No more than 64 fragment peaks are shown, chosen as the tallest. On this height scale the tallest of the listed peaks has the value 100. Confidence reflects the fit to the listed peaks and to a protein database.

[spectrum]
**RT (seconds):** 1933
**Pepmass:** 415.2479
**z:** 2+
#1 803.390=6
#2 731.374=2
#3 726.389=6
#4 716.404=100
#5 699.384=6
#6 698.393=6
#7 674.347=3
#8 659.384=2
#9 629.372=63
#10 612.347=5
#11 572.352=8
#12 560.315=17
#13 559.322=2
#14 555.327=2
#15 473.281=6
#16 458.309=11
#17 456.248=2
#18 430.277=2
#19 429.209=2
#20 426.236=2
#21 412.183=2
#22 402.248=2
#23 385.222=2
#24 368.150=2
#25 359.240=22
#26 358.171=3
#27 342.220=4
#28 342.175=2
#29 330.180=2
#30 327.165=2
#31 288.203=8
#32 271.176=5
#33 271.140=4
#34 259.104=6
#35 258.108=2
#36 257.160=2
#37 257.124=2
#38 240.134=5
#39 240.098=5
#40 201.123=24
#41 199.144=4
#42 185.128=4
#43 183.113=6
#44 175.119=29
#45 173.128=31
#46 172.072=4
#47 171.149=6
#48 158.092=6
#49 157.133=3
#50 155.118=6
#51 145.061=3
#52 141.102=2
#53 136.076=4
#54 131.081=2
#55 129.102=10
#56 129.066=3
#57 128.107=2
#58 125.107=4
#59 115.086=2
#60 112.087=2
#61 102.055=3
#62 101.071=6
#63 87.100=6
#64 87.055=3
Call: LSGNVALR (99%)
Modifications: none; Molecular formula: C35H64N12O11; Calculated mass: 828.4818 Da; Explained intensity: 73%; Bonds covered: 7 of 7; Protein match: fumarylacetoacetase (fahA, Q1LF36); Measured neutral mass: 828.481 Da
Peak labels: {"y(1)": 175.12, "y(2)": 288.20, "y(3)": 359.24, "y(4)": 458.31, "y(5)": 572.35, "y(6)": 629.37, "y(7)": 716.40, "b(2)": 201.12, "y(1)-NH3": 158.09, "y(2)-NH3": 271.18, "y(5)-NH3": 555.33, "y(6)-NH3": 612.35, "y(7)-H2O": 698.39, "y(7)-NH3": 699.38, "b(2)-H2O": 183.11, "b(3)-H2O": 240.13, "a(2)": 173.13, "internal-SG": 145.06, "internal-AL-CO": 157.13, "internal-GN": 172.07, "internal-AL": 185.13, "internal-SGN": 259.10, "internal-GNV": 271.14, "internal-GNVA": 342.18, "internal-SGNV": 358.17, "imm. N": 87.06, "imm. R-NH3": 112.09}
Another precursor seems to contribute: VVEQQVSAQVR (3+, m/z 414.90): b(2) 199.14, y(3) 402.25, b(4) 456.25, y(4) 473.28, y(5) 560.32, y(6) 659.38

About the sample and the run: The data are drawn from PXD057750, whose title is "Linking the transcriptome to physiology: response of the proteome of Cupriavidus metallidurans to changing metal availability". Taxon: Cupriavidus metallidurans CH34. Proteolysis was carried out with trypsin. The fragmentation method was HCD, and the measurements were made on Orbitrap Exploris 480.